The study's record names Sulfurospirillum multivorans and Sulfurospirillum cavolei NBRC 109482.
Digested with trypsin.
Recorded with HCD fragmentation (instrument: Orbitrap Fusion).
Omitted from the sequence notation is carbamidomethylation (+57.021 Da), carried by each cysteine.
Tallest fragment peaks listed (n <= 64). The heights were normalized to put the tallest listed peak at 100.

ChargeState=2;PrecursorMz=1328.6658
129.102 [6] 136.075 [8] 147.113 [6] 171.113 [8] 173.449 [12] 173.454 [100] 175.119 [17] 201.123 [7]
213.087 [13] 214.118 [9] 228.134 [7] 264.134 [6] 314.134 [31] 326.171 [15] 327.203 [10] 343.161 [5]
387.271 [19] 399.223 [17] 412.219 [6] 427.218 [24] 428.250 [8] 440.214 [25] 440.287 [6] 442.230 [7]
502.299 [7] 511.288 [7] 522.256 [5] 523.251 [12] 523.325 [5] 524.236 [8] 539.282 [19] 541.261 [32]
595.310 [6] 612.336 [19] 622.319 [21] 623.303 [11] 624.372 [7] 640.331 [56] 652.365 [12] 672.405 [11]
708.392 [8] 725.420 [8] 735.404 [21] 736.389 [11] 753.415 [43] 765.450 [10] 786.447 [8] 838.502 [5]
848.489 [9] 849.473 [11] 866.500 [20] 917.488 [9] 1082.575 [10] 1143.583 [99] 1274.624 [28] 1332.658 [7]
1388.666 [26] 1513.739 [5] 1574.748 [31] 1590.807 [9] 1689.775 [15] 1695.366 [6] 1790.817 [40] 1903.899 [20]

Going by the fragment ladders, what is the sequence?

With m/z 1328.6658 and charge 2+, the precursor has a neutral mass of 2655.317 Da.

The y series goes from the C-terminus, and its starting value is water plus a proton (19.018):
y1 175.119: +156.101 = R
y3 387.271: +212.152 = a gap that may be L/I + V (this step gives no order)
y4 502.299: +115.028 = D
y6 672.405: +170.106 = a gap that may be A + V, or G + L/I (this step gives no order)
y7 786.447: +114.042 = N
y8 917.488: +131.041 = M
y10 1143.583: +226.095 = a gap that may be E + P (this step gives no order)
y11 1274.624: +131.041 = M
y12 1388.666: +114.042 = N
y13 1574.748: +186.082 = W
y14 1689.775: +115.027 = D
y15 1790.817: +101.042 = T
y16 1903.899: +113.082 = L/I
Last y ion to whole peptide (MH+): 752.43 = a gap that this step does not resolve

The b series is read from the N-terminus and starts from a proton (1.007):
b(n) 314.134: +313.127 = a gap that this step does not resolve
b(n) 427.218: +113.084 = L/I
b(n) 541.261: +114.043 = N
b(n) 640.331: +99.070 = V
b(n) 753.415: +113.084 = L/I
b(n) 866.500: +113.085 = L/I
b(n) 1082.575: +216.075 = a gap that may be D + T, or E + S (this step gives no order)
b(n) 1513.739: +431.164 = a gap that this step does not resolve

Reading, N- to C-terminus: <gap 313.127>LNVLLTDWNM<gap 226.095>MN<gap 170.106>D<gap 212.152>R (unresolved stretches are given as masses). Mass does not tell L from I, so L stands for either.

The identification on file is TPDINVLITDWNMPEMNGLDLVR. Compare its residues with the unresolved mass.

TPD weighs 313.127, for the gap of 313.127.
PE weighs 226.095, for the gap of 226.095.
GL weighs 170.106, for the gap of 170.106.
LV weighs 212.152, for the gap of 212.152.
Whole peptide: calculated 2655.304 Da, measured 2655.317.

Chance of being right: 99%
Identified fragments: 171.113: a2, 175.119: y1, 213.087: internal-PD, 214.118: internal-NV, 228.134: internal-IN, 314.134: b3, 326.171: internal-PDI, 327.203: internal-INV, 343.161: internal-DIN, 387.271: y3, 399.223: a4, 427.218: b4, 440.214: internal-PDIN, 440.287: internal-INVL, 442.230: internal-DINV, 502.299: y4, 523.251: b5-H2O, 524.236: b5-NH3, 539.282: internal-PDINV, 541.261: b5, 612.336: a6, 622.319: b6-H2O, 623.303: b6-NH3, 640.331: b6, 652.365: internal-PDINVL, 672.405: y6, 725.420: a7, 735.404: b7-H2O, 736.389: b7-NH3, 753.415: b7, 786.447: y7, 838.502: a8, 848.489: b8-H2O, 849.473: b8-NH3, 866.500: b8, 917.488: y8, 1082.575: b10, 1143.583: y10, 1274.624: y11, 1388.666: y12, 1513.739: b13, 1574.748: y13, 1689.775: y14, 1790.817: y15, 1903.899: y16